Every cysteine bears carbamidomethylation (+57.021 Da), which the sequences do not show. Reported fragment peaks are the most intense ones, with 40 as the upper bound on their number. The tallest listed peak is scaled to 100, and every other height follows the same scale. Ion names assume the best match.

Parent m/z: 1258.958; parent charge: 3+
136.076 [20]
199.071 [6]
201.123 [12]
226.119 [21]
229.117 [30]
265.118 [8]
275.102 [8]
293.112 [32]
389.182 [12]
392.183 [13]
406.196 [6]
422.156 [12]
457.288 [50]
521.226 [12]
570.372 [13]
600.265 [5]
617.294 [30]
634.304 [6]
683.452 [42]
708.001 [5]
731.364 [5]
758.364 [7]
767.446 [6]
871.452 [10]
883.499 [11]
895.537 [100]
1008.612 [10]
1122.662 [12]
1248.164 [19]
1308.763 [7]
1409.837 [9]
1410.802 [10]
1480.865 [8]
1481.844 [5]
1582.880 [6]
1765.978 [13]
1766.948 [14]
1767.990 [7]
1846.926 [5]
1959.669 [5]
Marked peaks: 457.288 [y4], 570.372 [y5], 683.452 [y6], 895.537 [y8], 1008.612 [y9], 1122.662 [y10], 1308.763 [y12], 1409.837 [y13], 1480.865 [y14], 1765.978 [y17], 883.499 [y17 2+], 1248.164 [y23 2+], 229.117 [b2], 392.183 [b3], 521.226 [b4], 634.304 [b5], 201.123 [a2], 226.119 [internal PQ], 265.118 [internal EY-CO], 275.102 [internal EY-H2O], 293.112 [internal EY], 389.182 [internal PQY], 406.196 [internal YEL], 422.156 [internal EYE], 617.294 [internal PQYLD], 136.076 [imm Y]
Match: VEYELSEEGDEPQYLDLPSTATSVNIPDLLPGRK
Conf.: 90%
Alternative assignments: none in contention
Modified residues: none; Molecular formula: C166H260N40O60; Share of listed intensity explained: 84%; Bonds covered: 15 of 33; Precursor neutral mass: 3773.852 Da

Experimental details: Sample details: material: cells. The proteins underwent trypsin digestion. Analysis was carried out on Orbitrap Fusion Lumos.